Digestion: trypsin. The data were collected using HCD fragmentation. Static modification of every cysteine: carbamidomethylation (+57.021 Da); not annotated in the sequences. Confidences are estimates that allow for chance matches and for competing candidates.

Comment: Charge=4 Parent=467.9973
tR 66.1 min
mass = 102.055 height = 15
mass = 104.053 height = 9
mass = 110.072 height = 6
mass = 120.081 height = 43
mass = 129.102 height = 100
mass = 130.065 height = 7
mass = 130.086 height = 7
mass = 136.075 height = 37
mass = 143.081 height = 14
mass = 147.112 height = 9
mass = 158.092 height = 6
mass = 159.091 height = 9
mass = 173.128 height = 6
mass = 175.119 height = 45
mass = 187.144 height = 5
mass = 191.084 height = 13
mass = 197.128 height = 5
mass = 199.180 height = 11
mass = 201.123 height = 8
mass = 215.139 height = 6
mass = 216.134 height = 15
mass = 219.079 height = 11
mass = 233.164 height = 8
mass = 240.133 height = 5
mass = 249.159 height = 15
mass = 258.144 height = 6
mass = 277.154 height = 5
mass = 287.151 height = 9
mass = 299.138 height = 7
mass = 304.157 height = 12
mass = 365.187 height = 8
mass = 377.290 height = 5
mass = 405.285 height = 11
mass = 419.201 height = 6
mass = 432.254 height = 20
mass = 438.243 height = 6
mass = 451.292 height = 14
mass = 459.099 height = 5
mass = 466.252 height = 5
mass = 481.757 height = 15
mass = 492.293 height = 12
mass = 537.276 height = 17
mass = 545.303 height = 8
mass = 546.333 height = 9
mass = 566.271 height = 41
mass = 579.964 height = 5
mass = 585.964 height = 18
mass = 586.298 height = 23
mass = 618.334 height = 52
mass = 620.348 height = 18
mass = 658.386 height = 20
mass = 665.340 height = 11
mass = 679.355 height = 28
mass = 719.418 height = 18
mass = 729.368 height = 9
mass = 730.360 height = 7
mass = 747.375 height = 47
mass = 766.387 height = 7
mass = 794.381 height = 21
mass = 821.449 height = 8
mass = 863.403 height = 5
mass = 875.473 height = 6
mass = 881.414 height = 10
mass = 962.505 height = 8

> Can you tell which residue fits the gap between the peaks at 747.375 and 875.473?
The step is 128.098; lysine (K) has residue mass 128.095 and matches it.

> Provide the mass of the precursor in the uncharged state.
In daltons, 1867.960, from (m/z − 1.00728) × 4.

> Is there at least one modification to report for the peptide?
Negative.

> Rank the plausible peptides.
LFRFDVESKEWKER, 99%

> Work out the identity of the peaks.
Imm-E: 102.055
Imm-F: 120.081
y1-NH3: 158.092
Imm-W: 159.091
y1: 175.119
a2: 233.164
y2: 304.157
y5-H2O 2+: 365.187
internal RFD: 419.201
y3: 432.254
y6 2+: 438.243
y7 2+: 481.757
y8-H2O 2+: 537.276
internal FRFD: 566.271
y13 3+: 585.964
y13 3+ M+1: 586.298
y4: 618.334
b5: 679.355
y5-H2O: 729.368
y5-NH3: 730.360
y5: 747.375
y6: 875.473
y7: 962.505

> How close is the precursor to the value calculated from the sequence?
Since the calculated m/z is 467.9968, the error works out to +1.1 ppm.

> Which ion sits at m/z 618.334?
mz=618.334; ion=y4; description=the last 4 residues (WKER), charge 1+

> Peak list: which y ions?
y1, y2, y3, y4, y5, y6, y7 and y13.